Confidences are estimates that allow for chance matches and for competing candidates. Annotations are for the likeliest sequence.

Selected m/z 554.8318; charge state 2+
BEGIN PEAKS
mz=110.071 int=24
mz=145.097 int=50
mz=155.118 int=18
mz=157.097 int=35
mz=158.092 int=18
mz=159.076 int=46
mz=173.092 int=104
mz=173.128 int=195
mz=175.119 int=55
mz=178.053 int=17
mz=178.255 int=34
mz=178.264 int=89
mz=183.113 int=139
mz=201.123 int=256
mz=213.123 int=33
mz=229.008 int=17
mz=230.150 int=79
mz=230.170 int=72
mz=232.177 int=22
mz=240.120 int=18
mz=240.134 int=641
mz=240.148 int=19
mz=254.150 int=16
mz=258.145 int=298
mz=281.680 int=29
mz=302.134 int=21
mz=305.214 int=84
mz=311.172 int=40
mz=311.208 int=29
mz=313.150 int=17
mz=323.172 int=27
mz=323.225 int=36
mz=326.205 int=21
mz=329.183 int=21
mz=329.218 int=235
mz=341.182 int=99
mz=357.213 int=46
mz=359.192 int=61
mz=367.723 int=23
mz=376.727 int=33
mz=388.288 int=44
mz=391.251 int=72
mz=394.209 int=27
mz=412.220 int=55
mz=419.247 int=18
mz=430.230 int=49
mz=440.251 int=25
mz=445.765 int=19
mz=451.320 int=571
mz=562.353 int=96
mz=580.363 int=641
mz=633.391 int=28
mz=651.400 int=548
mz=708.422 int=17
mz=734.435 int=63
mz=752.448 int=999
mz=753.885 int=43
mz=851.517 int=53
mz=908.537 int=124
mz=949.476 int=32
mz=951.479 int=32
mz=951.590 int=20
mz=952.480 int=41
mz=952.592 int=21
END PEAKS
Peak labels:
| m/z | ion |
|---|---|
| 451.32 | y1 |
| 580.36 | y2 |
| 651.40 | y3 |
| 752.45 | y4 |
| 376.73 | y4^2+ |
| 851.52 | y5 |
| 908.54 | y6 |
| 201.12 | b2 |
| 258.15 | b3 |
| 357.21 | b4 |
| 562.35 | y2-H2O |
| 633.39 | y3-H2O |
| 734.44 | y4-H2O |
| 367.72 | y4-H2O^2+ |
| 445.77 | y6-H2O^2+ |
| 183.11 | b2-H2O |
| 240.13 | b3-H2O |
| 440.25 | b5-H2O |
| 173.13 | a2 |
| 230.15 | a3 |
| 329.22 | a4 |
| 145.10 | int. TA-CO |
| 157.10 | int. GV |
| 159.08 | int. TG |
| 173.09 | int. TA |
| 302.13 | int. TAE |
| 329.18 | int. GVTA |
| 359.19 | int. TGVT |
| 305.21 | tag ion |
Best hit: VTGVTAEK[+304.2071]
Certainty: near certain
Modifications: a TMTpro tag on K8
Molecular formula: C42[13C]7H86N10[15N]2O16
Theoretical neutral mass: 1107.6460 Da
Backbone bonds with an ion: 6 of 7
From protein: Titin (Ttn, A2ASS6)
Residues the ladder does not order: V1-T2

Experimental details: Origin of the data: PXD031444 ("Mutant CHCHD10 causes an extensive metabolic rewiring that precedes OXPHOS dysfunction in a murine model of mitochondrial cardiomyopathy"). The biological source of the sample is Mus musculus. Experimental condition: material: heart. Enzyme: trypsin. MS/MS on Orbitrap Fusion Lumos, fragmentation by HCD.